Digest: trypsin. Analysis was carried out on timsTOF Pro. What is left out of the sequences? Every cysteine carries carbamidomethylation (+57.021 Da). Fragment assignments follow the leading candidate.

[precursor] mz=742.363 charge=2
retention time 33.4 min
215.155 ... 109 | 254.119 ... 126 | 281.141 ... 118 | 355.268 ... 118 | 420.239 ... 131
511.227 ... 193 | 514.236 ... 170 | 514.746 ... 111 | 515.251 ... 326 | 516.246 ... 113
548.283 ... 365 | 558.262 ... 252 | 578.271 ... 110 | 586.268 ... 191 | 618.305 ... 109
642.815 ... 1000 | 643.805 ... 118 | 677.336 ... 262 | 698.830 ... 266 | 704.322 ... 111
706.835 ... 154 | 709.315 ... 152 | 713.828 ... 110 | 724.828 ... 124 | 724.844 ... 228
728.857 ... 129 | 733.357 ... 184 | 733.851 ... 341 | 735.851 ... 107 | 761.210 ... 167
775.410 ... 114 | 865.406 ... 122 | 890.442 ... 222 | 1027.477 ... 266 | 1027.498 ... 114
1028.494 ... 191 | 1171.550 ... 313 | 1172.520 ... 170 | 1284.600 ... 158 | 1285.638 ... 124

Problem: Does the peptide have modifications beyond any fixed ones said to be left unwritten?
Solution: Negative.

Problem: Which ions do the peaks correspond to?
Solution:
| m/z | ion |
|---|---|
| 642.815 | y11^2 |
| 548.283 | y4 |
| 733.851 | precursor-NH3^2 |
| 1171.550 | y10 |
| 890.442 | y7 |
| 733.357 | precursor-H2O^2 |
| 709.315 | b7 |
| 775.410 | y6 |
| 1027.498 | y8 |

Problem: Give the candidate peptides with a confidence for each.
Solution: {"AQLGSHDVQEMLR": "99%"}

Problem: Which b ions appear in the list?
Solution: b7.

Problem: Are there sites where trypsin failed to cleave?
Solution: Count: 0.

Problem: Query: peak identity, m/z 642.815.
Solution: The peak at m/z 642.815 belongs to y11^2, i.e. the last 11 residues (LGSHDVQEMLR), charge 2+.

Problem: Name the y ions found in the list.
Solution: y4, y6, y7, y8, y10 and y11.